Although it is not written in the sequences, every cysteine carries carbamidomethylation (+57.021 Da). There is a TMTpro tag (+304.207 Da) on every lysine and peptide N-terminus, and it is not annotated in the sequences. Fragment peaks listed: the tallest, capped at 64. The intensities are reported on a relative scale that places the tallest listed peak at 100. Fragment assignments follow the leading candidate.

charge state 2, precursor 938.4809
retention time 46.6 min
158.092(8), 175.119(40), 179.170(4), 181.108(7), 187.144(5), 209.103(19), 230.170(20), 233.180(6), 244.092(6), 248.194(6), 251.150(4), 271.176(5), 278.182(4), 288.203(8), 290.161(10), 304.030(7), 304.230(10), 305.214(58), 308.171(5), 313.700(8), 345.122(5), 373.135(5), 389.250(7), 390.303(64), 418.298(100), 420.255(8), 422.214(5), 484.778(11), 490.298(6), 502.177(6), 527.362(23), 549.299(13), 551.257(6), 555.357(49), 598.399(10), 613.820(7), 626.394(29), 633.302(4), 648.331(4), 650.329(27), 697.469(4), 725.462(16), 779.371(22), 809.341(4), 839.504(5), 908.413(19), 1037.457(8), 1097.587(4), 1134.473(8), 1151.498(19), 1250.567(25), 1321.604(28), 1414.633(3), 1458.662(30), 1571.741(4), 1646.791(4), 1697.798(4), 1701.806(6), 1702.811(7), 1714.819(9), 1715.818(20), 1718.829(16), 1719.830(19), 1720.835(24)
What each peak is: 158.092 = y1-17, 175.119 = y1, 181.108 = internal-HA-28, 209.103 = internal-HA, 244.092 = internal-NE, 271.176 = y2-17, 288.203 = y2, 305.214 = cleaved tag, 308.171 = internal-HAV, 373.135 = internal-NEE, 389.250 = y3, 390.303 = a1, 418.298 = b1, 422.214 = internal-HAVN, 484.778 = b6(2+), 490.298 = y4, 502.177 = internal-NEEE, 527.362 = a2, 549.299 = b7(2+), 555.357 = b2, 598.399 = a3, 613.820 = b8(2+), 626.394 = b3, 633.302 = y5-17, 650.329 = y5, 697.469 = a4, 725.462 = b4, 779.371 = y6, 839.504 = b5, 908.413 = y7, 1037.457 = y8, 1097.587 = b7, 1134.473 = y9-17, 1151.498 = y9, 1250.567 = y10, 1321.604 = y11, 1458.662 = y12, 1571.741 = b11-17
Possible sequences:
* LHAVNEEECTTLR | 99%
Modified residues: only the fixed ones; Bonds covered: 12 of 12; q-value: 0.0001; Neutral mass: 1874.947 Da

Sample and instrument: Sample origin: Rattus norvegicus. Sample details: strain: Wistar (RjHan:WI), male; material: liver; fraction: 2. The peptides result from digestion with trypsin. Precursors were fragmented using HCD; instrument: Q Exactive HF.